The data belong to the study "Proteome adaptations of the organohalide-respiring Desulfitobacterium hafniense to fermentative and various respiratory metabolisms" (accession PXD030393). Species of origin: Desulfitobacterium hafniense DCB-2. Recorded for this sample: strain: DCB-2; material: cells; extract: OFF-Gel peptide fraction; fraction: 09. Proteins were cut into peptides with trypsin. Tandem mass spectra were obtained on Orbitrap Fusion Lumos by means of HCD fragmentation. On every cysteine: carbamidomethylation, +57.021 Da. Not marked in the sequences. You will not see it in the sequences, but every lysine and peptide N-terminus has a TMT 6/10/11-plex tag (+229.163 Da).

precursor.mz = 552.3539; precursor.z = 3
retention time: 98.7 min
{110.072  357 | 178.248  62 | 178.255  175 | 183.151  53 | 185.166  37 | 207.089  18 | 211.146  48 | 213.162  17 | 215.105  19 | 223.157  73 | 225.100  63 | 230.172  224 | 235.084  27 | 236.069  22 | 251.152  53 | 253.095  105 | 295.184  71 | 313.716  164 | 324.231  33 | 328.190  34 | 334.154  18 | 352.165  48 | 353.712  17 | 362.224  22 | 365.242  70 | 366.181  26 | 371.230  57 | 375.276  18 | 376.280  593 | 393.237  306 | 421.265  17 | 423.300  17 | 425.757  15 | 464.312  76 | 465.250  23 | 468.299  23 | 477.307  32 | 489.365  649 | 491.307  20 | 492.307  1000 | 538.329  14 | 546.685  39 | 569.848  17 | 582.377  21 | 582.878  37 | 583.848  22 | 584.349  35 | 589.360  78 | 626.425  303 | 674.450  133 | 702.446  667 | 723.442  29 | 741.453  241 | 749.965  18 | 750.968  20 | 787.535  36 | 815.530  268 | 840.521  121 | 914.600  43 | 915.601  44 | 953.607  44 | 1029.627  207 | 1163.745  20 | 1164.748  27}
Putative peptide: YVPILVDHLK (confidence 99%)
Modifications: only the fixed ones
Chemical formula: C74[13C]8H133N15[15N]2O18
Precursor mass error: +10.6 ppm
Intensity explained: 91%
Bonds covered: 9 of 9
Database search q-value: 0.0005
Protein's organism: Desulfitobacterium hafniense
Observed mass: 1654.040 Da
Order not fixed by the main ion series: none
Fragment annotation:
m/z 376.280: y1
m/z 489.365: y2
m/z 626.425: y3
m/z 313.716: y3(2+)
m/z 741.453: y4
m/z 371.230: y4(2+)
m/z 840.521: y5
m/z 953.607: y6
m/z 477.307: y6(2+)
m/z 1163.745: y8
m/z 582.377: y8(2+)
m/z 393.237: b1
m/z 492.307: b2
m/z 589.360: b3
m/z 702.446: b4
m/z 815.530: b5
m/z 914.600: b6
m/z 1029.627: b7
m/z 583.848: b8(2+)
m/z 723.442: y4-H2O
m/z 362.224: y4-H2O(2+)
m/z 468.299: y6-H2O(2+)
m/z 365.242: a1
m/z 464.312: a2
m/z 674.450: a4
m/z 787.535: a5
m/z 183.151: internal PI-CO
m/z 185.166: internal LV-CO
m/z 211.146: internal PI
m/z 213.162: internal LV
m/z 215.105: internal VD
m/z 223.157: internal HL-CO
m/z 225.100: internal DH-CO
m/z 251.152: internal HL
m/z 253.095: internal DH
m/z 324.231: internal PIL
m/z 328.190: internal LVD
m/z 352.165: internal VDH
m/z 366.181: internal DHL
m/z 423.300: internal VPIL
m/z 465.250: internal LVDH
m/z 538.329: internal PILVD
m/z 110.072: immonium H
m/z 230.172: intact tag
m/z 915.601: b6+i
m/z 1164.748: y8+i